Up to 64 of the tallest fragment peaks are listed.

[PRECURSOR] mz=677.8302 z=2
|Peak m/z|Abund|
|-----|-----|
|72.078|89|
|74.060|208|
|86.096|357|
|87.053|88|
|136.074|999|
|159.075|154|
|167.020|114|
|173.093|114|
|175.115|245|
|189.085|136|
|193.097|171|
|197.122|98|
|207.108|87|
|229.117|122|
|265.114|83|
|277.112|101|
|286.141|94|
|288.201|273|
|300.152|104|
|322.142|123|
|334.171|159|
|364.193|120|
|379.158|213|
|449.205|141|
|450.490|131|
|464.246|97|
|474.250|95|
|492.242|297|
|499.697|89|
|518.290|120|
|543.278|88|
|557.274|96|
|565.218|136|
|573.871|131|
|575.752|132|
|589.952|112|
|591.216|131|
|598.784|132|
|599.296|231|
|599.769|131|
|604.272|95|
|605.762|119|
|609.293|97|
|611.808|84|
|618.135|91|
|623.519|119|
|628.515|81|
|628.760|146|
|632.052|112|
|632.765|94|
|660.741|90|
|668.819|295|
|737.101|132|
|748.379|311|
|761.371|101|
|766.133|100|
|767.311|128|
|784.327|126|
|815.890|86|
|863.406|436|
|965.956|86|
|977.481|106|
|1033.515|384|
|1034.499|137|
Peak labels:
175.115	y1 +R
288.201	y2 +L
518.290	y4 +TE
748.379	y6 +TE
863.406	y7 +D
1033.515	y9 +GL
598.784	y10^2+ +Y
159.075	b2 +TG
379.158	b4 +YG
492.242	b5 +L
74.060	a1
464.246	a5
668.819	precursor-18^2+
229.117	LD internal
334.171	YGL internal
86.096	imm. L/I
136.074	imm. Y
Sequence: TGYGLDTETELR (confidence 99%)
Elemental formula: C57H91N15O23
Calculated mass: 1353.6412 Da
Intensity explained: 48%
Bond coverage: 8 of 11
Protein: Imidazolonepropionase (hutI, I3RB42)
Protein positions: 151-162
Taxon: Haloferax mediterranei
Precursor neutral mass: 1353.646 Da
Stretches of unproven order: T1-G2, T7-E8, T9-E10

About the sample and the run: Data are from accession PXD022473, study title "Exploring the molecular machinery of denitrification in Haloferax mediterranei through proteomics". This sample is of Haloferax mediterranei ATCC 33500 origin. Sample conditions: strain: R-4 (ATCC 33500); material: membrane fraction (detergent micelles); genotype: wild type; treatment: anaerobic with 50 mM nitrate (denitrifying); time: 6 days anaerobic incubation; medium: 20% salt water with 0.5% yeast extract; extract: Triton X-100 solubilised membrane proteins; method: reversed-phase peptide LC, positive ESI QTOF, Auto MS/MS. Enzymatic digestion was performed using trypsin. Fragmentation by CID.